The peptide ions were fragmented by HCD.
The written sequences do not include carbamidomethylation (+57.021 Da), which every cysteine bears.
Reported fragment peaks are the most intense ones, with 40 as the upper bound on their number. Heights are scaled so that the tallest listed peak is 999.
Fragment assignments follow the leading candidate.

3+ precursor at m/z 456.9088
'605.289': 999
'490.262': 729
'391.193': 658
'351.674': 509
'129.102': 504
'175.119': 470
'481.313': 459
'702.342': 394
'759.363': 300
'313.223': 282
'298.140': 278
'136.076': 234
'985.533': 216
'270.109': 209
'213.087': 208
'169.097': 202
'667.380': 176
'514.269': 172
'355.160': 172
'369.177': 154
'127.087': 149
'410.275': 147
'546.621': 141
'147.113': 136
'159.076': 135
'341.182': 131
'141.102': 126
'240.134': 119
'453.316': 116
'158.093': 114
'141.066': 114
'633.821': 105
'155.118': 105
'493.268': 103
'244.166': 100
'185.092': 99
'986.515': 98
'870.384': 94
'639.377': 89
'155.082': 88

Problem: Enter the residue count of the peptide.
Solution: Number of residues: 13.

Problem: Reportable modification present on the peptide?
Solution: None.

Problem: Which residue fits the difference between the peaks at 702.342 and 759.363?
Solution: Here the gap is 57.021, a match for glycine (G) with its residue mass of 57.021.

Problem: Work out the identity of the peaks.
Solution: y1 +R (175.12); y3 +SE (391.19); y4 +V (490.26); y5 +D (605.29); y6 +P (702.34); y6²⁺ (351.67); y7 +G (759.36); b3 +KIA (313.22); b4 +P (410.28); b5 +A (481.31); b7 +EG (667.38); y1-NH3 (158.09); a5 (453.32); internal GP-CO (127.09); internal AP-CO (141.10); internal GP (155.08); internal AP (169.10); internal PD-CO (185.09); internal PD (213.09); internal APA (240.13); internal GPD (270.11); internal PAE (298.14); internal PAEG (355.16); internal APAE (369.18)

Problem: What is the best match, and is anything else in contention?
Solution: KIAPAEGPDVSER (prob. 0.99)

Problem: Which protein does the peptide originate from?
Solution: Insulin-like growth factor 2 mRNA-binding protein 2 (IGF2BP2, Q9Y6M1), residues 462 to 474.

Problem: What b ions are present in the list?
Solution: b3, b4, b5 and b7.

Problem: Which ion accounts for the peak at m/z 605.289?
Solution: At m/z 605.289 the ion is y5, which denotes the last 5 residues (DVSER), charge 1+.

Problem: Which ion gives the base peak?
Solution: At m/z 605.289 the ion is y5, which denotes the last 5 residues (DVSER), charge 1+.